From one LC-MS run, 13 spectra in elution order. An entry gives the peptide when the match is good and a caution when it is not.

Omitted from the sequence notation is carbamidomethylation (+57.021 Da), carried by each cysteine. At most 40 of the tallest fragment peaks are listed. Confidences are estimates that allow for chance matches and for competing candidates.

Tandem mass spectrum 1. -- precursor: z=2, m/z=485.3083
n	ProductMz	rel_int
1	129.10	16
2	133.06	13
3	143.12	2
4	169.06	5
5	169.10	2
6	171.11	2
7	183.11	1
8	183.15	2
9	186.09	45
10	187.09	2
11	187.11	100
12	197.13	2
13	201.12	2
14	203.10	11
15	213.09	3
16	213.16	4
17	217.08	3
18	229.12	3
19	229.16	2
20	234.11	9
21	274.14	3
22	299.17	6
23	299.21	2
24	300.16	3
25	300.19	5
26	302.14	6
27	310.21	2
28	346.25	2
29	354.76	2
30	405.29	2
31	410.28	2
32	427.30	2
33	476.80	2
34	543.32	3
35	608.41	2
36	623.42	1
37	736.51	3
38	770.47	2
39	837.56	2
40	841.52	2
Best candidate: KAVKPVLTN
Confidence: confident, 99%
Interpreted peaks: 133.06 = y1 +N | 234.11 = y2 +T | 543.32 = y5 +PVL | 770.47 = y7 +VK | 841.52 = y8 +A | 299.21 = b3 +KAV | 427.30 = b4 +K | 623.42 = b6 +PV | 736.51 = b7 +L | 837.56 = b8 +T | 217.08 = y2-17 | 183.11 = b2-17 | 410.28 = b4-17 | 476.80 = p-17^2

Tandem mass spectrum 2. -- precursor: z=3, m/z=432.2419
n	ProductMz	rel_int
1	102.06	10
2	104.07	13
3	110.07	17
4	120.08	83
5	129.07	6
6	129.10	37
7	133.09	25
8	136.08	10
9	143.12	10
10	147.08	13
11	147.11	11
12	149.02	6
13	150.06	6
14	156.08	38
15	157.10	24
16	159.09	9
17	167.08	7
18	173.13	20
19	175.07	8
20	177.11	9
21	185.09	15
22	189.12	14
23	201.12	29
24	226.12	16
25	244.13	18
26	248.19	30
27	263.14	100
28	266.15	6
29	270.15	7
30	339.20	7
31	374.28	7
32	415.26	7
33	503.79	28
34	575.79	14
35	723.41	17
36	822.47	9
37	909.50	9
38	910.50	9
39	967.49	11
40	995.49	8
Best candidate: SSLPSVSFDKVK selected as M+1
Confidence: confident, 99%
Interpreted peaks: 147.11 = y1 +K | 374.28 = y3 +KV | 723.41 = y6 +SFD | 822.47 = y7 +V | 909.50 = y8 +S | 503.79 = y9^2 +P | 175.07 = b2 +SS | 129.10 = y1-18 | 270.15 = b3-18 | 147.08 = a2 | 120.08 = imm. F | 910.50 = y8+i

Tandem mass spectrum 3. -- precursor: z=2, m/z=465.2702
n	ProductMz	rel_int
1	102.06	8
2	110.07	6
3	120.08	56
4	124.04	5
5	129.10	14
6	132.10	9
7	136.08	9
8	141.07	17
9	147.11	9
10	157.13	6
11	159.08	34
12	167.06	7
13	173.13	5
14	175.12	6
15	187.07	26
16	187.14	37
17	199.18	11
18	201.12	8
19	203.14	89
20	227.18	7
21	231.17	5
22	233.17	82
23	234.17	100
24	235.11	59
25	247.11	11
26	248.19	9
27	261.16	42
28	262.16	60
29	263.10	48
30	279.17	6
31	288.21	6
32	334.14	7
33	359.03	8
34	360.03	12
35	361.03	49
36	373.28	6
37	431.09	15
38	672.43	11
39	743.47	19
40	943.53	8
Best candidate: GEAGLELLK
Confidence: likely, 75%
Interpreted peaks: 147.11 = y1 +K | 373.28 = y3 +LL | 672.43 = y6 +GLE | 743.47 = y7 +A | 187.07 = b2 +GE | 129.10 = y1-18 | 159.08 = a2 | 102.06 = imm. E

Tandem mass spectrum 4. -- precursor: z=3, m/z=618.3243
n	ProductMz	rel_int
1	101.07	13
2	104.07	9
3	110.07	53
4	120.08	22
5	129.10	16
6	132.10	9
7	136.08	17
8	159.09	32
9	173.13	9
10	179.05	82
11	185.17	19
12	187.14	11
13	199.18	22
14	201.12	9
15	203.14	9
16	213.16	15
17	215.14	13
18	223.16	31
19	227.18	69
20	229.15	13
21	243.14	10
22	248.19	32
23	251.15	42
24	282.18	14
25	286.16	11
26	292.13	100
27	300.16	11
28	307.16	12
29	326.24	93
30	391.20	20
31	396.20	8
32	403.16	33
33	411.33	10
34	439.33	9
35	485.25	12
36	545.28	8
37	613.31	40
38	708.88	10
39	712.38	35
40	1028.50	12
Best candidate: HLYAQVIDDTKQHTLA
Confidence: probable, 90%
Interpreted peaks: 203.14 = y2 +LA | 1028.50 = y9 | 251.15 = b2 +HL | 485.25 = b4 +YA | 613.31 = b5 +Q | 307.16 = b5^2 | 712.38 = b6 +V | 396.20 = b3-18 | 223.16 = a2 | 101.07 = imm. Q | 110.07 = imm. H | 136.08 = imm. Y

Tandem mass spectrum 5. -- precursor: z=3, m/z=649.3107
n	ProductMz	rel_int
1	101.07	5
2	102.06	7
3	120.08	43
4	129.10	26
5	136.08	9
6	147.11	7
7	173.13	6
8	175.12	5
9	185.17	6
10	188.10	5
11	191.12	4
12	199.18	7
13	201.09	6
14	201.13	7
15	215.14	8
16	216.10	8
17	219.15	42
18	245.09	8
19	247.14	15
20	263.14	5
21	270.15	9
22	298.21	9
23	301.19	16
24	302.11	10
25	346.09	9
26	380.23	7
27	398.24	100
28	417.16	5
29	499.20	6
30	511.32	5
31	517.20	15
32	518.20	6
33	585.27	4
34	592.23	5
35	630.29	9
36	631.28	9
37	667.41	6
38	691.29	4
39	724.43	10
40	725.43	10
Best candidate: FVDDDVDEANTGGVIPPGK selected as M+1
Confidence: probable, 95%
Interpreted peaks: 147.11 = y1 +K | 301.19 = y3 +PG | 398.24 = y4 +P | 511.32 = y5 +I | 667.41 = y7 +GV | 724.43 = y8 +G | 247.14 = b2 +FV | 592.23 = b5 +DDD | 691.29 = b6 +V | 129.10 = y1-18 | 380.23 = y4-18 | 219.15 = a2 | 188.10 = NT-28 internal | 201.09 = EA internal | 216.10 = NT internal | 346.09 = DDD internal | 102.06 = imm. E | 120.08 = imm. F | 725.43 = y8+i

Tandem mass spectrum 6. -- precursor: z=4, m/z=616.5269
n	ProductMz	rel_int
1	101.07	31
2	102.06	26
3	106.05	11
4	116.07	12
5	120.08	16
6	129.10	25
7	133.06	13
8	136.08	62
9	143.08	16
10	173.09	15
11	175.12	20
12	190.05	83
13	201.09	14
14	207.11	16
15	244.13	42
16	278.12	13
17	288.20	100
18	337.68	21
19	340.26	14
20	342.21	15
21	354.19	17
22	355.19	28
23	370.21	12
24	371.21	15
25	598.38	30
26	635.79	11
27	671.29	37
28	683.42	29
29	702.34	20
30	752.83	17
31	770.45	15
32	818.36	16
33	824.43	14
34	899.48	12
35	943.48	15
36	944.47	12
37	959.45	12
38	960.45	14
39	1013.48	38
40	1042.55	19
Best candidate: STDRELQEYAAEDHNDWDIR
Confidence: probable, 90%
Interpreted peaks: 175.12 = y1 +R | 288.20 = y2 +I | 671.29 = y11^2 | 752.83 = y12^2 +Y | 702.34 = b6 | 959.45 = b8 +QE | 101.07 = imm. Q | 102.06 = imm. E | 136.08 = imm. Y | 960.45 = b8+i

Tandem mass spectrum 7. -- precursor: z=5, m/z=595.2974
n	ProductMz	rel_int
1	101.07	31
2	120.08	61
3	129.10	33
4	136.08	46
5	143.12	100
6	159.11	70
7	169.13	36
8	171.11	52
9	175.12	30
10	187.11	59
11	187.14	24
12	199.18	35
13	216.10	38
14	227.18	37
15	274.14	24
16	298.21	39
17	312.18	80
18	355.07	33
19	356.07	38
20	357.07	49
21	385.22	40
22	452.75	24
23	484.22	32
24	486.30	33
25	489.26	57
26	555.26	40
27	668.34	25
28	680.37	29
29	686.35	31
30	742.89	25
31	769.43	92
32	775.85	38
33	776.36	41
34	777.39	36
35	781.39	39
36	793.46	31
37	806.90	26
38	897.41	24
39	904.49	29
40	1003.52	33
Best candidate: TLSHGLALSQ[+0.9840]VAGSVM[+15.9949]GEHPSEVLAGDHR
Confidence: likely, 65%
Runners-up: TLSHGLALSQVAGSVM[+15.9949]GEHPSEVLAGDHR selected as M+1 [unlikely, 25%]
Deamidation and a 13C precursor both add about 1 Da.
Interpreted peaks under the best match: 175.12 = y1 +R | 312.18 = y2 +H | 484.22 = y4 +GD | 555.26 = y5 +A | 668.34 = y6 +L | 775.85 = y14^2 | 897.41 = y17^2 +GSV | 680.37 = b7 | 793.46 = b8 +L | 187.14 = a2 | 216.10 = AGS internal | 298.21 = LAL internal | 776.36 = y14^2+i

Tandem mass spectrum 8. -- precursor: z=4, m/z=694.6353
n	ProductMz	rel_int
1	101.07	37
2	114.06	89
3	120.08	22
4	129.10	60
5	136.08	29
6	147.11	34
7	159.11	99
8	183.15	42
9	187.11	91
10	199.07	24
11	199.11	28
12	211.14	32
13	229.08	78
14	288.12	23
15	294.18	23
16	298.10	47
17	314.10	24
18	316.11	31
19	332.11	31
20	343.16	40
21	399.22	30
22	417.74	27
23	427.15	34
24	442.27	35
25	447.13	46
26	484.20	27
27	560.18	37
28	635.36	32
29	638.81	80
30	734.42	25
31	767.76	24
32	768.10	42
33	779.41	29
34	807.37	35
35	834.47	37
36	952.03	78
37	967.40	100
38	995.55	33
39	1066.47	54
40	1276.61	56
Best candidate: SVSSLPTLSPPGSRPLHNLPPPTPPTK selected as M+1
Confidence: probable, 90%
Interpreted peaks: 147.11 = y1 +K | 442.27 = y4 +PPT | 834.47 = y8 | 417.74 = y8^2 | 952.03 = y18^2 | 995.55 = y19^2 +S | 767.76 = y22^3 +PTL | 187.11 = b2 +SV | 129.10 = y1-18 | 343.16 = b4-18 | 159.11 = a2 | 399.22 = SLPT internal | 768.10 = y22^3+i

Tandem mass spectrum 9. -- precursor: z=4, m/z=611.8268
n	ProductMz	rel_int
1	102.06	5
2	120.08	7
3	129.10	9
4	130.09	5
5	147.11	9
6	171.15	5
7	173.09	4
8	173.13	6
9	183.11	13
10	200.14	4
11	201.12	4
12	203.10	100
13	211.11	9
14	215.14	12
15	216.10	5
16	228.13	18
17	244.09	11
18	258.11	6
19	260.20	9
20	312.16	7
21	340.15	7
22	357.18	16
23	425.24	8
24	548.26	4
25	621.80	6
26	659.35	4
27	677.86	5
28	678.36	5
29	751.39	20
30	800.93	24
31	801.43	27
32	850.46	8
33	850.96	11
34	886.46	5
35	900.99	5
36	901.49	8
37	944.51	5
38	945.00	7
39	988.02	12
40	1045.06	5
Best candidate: LNELSSTVVFERPHEEAFVLK
Confidence: confident, 99%
Interpreted peaks: 147.11 = y1 +K | 260.20 = y2 +L | 677.86 = y11^2 | 751.39 = y12^2 +F | 800.93 = y13^2 +V | 850.46 = y14^2 +V | 900.99 = y15^2 +T | 944.51 = y16^2 +S | 988.02 = y17^2 +S | 228.13 = b2 +LN | 357.18 = b3 +E | 129.10 = y1-18 | 130.09 = y1-17 | 211.11 = b2-17 | 340.15 = b3-17 | 200.14 = a2 | 102.06 = imm. E | 120.08 = imm. F | 678.36 = y11^2+i | 801.43 = y13^2+i | 850.96 = y14^2+i | 901.49 = y15^2+i | 945.00 = y16^2+i

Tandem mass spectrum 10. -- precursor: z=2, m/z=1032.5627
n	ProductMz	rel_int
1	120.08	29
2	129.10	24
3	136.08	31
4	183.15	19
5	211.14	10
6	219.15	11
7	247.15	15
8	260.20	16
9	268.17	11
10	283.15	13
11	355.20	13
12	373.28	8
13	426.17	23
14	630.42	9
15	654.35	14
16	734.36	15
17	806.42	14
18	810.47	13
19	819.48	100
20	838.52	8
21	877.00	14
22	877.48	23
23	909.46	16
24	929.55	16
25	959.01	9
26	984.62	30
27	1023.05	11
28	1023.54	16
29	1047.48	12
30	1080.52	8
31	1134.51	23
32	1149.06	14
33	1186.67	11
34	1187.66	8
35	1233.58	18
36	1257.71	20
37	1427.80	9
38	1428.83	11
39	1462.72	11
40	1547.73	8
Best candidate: YFDPLGLASDPEKKEILK selected as M+1
Confidence: confident, 99%
Interpreted peaks: 260.20 = y2 +LK | 373.28 = y3 +I | 630.42 = y5 +KE | 984.62 = y8 +PEK | 1186.67 = y10 +SD | 1257.71 = y11 +A | 1427.80 = y13 +GL | 819.48 = y15^2 +PL | 877.00 = y16^2 +D | 426.17 = b3 +YFD | 806.42 = b7 | 959.01 = b17^2 | 129.10 = y1-18 | 810.47 = y15-18^2 | 283.15 = a2 | 1023.05 = p-18^2 | 1023.54 = p-17^2 | 183.15 = PL-28 internal | 211.14 = PL internal | 268.17 = PLG internal | 355.20 = PEK internal | 120.08 = imm. F | 136.08 = imm. Y

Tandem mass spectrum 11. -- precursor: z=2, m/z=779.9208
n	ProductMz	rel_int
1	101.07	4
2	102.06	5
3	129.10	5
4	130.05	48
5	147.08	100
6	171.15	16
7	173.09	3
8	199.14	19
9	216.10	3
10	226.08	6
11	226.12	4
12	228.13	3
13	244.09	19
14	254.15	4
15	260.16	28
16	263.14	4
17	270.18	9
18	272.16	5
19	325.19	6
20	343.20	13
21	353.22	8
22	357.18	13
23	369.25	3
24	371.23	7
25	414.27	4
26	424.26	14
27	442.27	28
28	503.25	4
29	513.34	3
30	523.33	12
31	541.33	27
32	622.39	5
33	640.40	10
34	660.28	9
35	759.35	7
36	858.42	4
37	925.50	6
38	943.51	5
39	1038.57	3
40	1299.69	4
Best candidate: VVATAVVSDTINEIQ
Confidence: confident, 99%
Interpreted peaks: 147.08 = y1 +Q | 260.16 = y2 +I | 503.25 = y4 +NE | 199.14 = b2 +VV | 270.18 = b3 +A | 371.23 = b4 +T | 442.27 = b5 +A | 541.33 = b6 +V | 640.40 = b7 +V | 943.51 = b10 +SDT | 1299.69 = b13 +INE | 130.05 = y1-17 | 353.22 = b4-18 | 424.26 = b5-18 | 523.33 = b6-18 | 622.39 = b7-18 | 925.50 = b10-18 | 171.15 = a2 | 414.27 = a5 | 513.34 = a6 | 173.09 = AT internal | 216.10 = NE-28 internal | 226.08 = NE-18 internal | 228.13 = IN internal | 244.09 = NE internal | 254.15 = VAT-18 internal | 272.16 = VAT internal | 343.20 = VATA internal | 357.18 = INE internal | 101.07 = imm. Q | 102.06 = imm. E

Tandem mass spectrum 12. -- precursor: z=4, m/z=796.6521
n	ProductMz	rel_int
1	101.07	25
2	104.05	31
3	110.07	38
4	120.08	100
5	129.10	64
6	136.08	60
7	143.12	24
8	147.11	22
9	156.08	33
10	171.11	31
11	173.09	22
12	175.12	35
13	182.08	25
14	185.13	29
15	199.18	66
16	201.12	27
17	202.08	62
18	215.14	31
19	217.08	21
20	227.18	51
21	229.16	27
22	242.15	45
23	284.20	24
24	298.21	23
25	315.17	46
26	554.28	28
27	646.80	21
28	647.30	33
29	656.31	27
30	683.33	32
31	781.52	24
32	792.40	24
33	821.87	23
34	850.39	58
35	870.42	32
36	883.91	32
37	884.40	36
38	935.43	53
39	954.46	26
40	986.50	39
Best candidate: LLALKEILEECGIGVQDSSGDTGIEGGQHR selected as M+2
Confidence: probable, 90%
Interpreted peaks: 175.12 = y1 +R | 554.28 = y5 | 683.33 = y6 +E | 954.46 = y9 +TGI | 821.87 = y16^2 | 850.39 = y17^2 +G | 935.43 = y19^2 +GI | 227.18 = b2 +LL | 298.21 = b3 +A | 781.52 = b7 | 199.18 = a2 | 101.07 = imm. Q | 110.07 = imm. H

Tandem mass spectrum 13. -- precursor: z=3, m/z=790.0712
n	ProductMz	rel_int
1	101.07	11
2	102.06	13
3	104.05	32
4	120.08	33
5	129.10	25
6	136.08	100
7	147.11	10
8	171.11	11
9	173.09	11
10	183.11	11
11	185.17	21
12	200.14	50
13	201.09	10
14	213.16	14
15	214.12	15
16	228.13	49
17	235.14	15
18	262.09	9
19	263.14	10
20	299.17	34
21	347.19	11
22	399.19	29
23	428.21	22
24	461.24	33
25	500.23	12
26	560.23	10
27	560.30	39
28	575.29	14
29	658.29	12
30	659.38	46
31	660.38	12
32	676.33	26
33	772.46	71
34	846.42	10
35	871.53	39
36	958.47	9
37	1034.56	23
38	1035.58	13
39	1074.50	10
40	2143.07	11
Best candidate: NLAEFTPSVDMGAYVIVVNAEK selected as M+1
Confidence: confident, 99%
Interpreted peaks: 147.11 = y1 +K | 347.19 = y3 +AE | 461.24 = y4 +N | 560.30 = y5 +V | 659.38 = y6 +V | 772.46 = y7 +I | 871.53 = y8 +V | 846.42 = y16^2 | 228.13 = b2 +NL | 299.17 = b3 +A | 428.21 = b4 +E | 575.29 = b5 +F | 676.33 = b6 +T | 1074.50 = b10 | 129.10 = y1-18 | 200.14 = a2 | 173.09 = AE-28 internal | 185.17 = VI-28 internal | 201.09 = AE internal | 213.16 = VI internal | 214.12 = VN internal | 235.14 = YV-28 internal | 263.14 = YV internal | 399.19 = PSVD internal | 102.06 = imm. E | 104.05 = imm. M | 120.08 = imm. F | 136.08 = imm. Y

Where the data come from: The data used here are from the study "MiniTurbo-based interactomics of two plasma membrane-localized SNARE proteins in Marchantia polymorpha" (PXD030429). The sample derives from Marchantia polymorpha. The study sets up miniTurbo-based proximity biotin labelling in the liverwort Marchantia polymorpha, using the plasma membrane SNARE proteins MpSYP12A and MpSYP13B as baits. Streptavidin pulldowns are compared with a Myc co-immunoprecipitation approach to identify candidate interactors of each SNARE. Digestion protease: trypsin. The measurements used Q Exactive as the mass spectrometer and HCD for fragmentation.